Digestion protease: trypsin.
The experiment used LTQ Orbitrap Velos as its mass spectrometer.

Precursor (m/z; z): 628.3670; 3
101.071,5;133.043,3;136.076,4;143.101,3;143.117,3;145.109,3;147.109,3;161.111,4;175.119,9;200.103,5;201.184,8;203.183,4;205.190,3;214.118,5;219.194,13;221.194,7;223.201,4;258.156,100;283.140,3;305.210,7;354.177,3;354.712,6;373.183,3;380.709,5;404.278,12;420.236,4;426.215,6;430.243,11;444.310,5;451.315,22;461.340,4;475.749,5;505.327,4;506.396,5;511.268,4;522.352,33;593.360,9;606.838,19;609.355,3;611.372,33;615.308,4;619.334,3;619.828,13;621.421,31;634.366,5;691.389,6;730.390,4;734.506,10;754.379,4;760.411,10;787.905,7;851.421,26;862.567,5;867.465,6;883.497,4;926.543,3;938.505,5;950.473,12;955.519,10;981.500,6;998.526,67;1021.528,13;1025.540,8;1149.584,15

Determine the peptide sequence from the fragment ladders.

Precursor at m/z 628.3670 and 3+, hence neutral mass 1882.079 Da.

The y ions, taken from the C-terminus, build up from water plus a proton (19.018):
y1 451.315: +432.297 = K(+304.21)
y2 522.352: +71.037 = A
y3 621.421: +99.069 = V
y4 734.506: +113.085 = L/I
y5 862.567: +128.061 = Q
Spacing between the final y ion and MH+: 1020.52 = residues left unassigned

b series read N-terminus first; origin at a proton (1.007):
b1 404.278: +403.271 = V with the terminal +304.21
b2 505.327: +101.049 = T
b3 634.366: +129.039 = E
b4 691.389: +57.023 = G
b5 851.421: +160.032 = C(+57.02)
b7 1021.528: +170.107 = a gap that could be A + V, or G + L/I
b8 1149.584: +128.056 = Q

So far the sequence reads [+304.2054]-VTEGC[+57.0215][170.107]QLVAK[+304.2054], with masses in place of the unread parts. Any L could be I.

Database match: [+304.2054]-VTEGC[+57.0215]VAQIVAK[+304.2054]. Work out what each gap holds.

VA accounts for the 170.107 gap (calc. 170.106).
Its calculated mass is 1882.081 Da, and the precursor gives 1882.079.

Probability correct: 99%
Ions assigned:
101.071  imm Q
133.043  imm C(cam)
305.210  intact tag
404.278  b(1)
451.315  y(1)
505.327  b(2)
522.352  y(2)
621.421  y(3)
634.366  b(3)
691.389  b(4)
734.506  y(4)
851.421  b(5)
862.567  y(5)
1021.528  b(7)
1149.584  b(8)